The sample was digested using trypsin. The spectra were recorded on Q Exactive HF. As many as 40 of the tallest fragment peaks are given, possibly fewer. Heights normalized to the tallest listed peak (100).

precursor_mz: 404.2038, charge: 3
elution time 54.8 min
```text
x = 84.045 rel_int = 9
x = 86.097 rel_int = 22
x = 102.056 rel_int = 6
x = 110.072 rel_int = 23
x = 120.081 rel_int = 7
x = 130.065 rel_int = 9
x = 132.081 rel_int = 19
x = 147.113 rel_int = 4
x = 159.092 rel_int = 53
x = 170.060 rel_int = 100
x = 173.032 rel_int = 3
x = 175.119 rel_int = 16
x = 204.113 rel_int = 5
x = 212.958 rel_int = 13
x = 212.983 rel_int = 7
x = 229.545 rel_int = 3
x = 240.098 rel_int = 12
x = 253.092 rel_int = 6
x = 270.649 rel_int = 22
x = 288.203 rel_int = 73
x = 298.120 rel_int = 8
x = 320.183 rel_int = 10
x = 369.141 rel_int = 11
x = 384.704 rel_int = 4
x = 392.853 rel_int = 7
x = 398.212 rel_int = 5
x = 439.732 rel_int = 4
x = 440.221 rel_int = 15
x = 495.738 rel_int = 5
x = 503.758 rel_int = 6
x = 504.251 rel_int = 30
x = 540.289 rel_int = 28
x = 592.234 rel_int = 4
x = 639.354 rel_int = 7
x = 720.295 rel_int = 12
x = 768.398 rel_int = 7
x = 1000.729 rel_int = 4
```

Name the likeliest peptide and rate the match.
WQQEVHDIR
Probability: 99%

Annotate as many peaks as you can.
84.045	E-H2O immonium
86.097	L/I immonium
102.056	E immonium
110.072	H immonium
159.092	W immonium
175.119	y1
253.092	HD internal
270.649	y4²⁺
288.203	y2
298.120	b2-NH3
320.183	y5²⁺
384.704	y6²⁺
439.732	y7-H2O²⁺
440.221	y7-NH3²⁺
503.758	y8-H2O²⁺
504.251	y8-NH3²⁺
540.289	y4
639.354	y5
768.398	y6

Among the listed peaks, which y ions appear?
y1, y2, y4, y5 and y6.

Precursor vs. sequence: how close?
By calculation the m/z is 404.2036, which means an error of +0.4 ppm.

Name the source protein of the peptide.
Phosphoenolpyruvate carboxykinase [GTP], mitochondrial (PCK2, F1MDS3), residues 603 to 611; it is shared, with other genes numbering 1.

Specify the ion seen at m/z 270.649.
It is y4²⁺ at m/z 270.649: the last 4 residues (HDIR), charge 2+.